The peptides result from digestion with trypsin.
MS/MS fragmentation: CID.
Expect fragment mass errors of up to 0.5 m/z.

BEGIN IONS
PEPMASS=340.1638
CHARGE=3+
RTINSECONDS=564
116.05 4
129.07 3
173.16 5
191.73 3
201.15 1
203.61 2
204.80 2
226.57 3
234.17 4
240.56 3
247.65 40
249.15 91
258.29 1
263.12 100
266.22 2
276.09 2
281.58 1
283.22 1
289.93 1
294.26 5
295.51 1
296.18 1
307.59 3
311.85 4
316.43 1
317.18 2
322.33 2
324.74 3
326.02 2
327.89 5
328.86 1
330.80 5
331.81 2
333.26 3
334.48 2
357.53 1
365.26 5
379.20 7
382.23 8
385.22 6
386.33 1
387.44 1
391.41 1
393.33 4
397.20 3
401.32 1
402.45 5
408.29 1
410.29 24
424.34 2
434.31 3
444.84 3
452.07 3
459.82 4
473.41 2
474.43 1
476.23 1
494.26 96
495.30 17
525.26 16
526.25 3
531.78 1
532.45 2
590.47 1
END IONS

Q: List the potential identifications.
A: AHGVC[Carbamidomethyl]PYSK
How sure: 99%

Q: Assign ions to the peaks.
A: 129.07: y_1-H2O, 234.17: y_2, 247.65: y_4++, 263.12: b_5++, 266.22: b_3, 311.85: b_6++, 365.26: b_4, 379.20: y_3-H2O, 393.33: b_7++, 397.20: y_3, 494.26: y_4, 495.30: y_4 iso1, 525.26: b_5, 526.25: b_5 iso1

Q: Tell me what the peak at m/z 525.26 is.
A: The peak at m/z 525.26 is assigned to b_5, which represents the first 5 residues (AHGVC), charge 1+.